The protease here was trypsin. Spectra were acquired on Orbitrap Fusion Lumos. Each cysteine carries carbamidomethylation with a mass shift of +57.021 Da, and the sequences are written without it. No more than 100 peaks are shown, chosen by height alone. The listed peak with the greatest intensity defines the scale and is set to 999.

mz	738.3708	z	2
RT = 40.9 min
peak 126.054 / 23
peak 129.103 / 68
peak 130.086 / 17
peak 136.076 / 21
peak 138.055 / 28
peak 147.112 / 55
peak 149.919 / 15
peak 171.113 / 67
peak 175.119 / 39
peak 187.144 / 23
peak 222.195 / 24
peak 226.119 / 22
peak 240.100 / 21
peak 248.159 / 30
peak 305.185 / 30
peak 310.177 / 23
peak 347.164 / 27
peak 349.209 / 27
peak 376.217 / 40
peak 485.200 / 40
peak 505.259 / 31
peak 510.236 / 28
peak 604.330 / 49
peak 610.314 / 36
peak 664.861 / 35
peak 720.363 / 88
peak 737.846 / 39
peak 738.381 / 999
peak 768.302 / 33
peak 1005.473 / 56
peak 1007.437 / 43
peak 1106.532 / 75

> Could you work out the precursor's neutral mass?
Multiplying (m/z − 1.00728) by 2 gives a neutral mass of 1474.727 Da.

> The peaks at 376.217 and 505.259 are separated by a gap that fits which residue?
Observed 129.042, residue mass 129.043, matched to glutamate (E).

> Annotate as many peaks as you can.
147.112,y1
305.185,y3
376.217,y4
505.259,y5
604.330,y6
1005.473,y10
1106.532,y11
171.113,b2
129.103,y1-H2O
130.086,y1-NH3

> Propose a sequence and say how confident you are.
LGAQTSNAEVEAASK
Probability correct: 99%

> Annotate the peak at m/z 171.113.
m/z: 171.113 | Ion: b2 | Description: the first 2 residues (LG), charge 1+

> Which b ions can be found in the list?
b2.

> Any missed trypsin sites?
No.

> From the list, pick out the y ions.
y1, y3, y4, y5, y6, y10 and y11.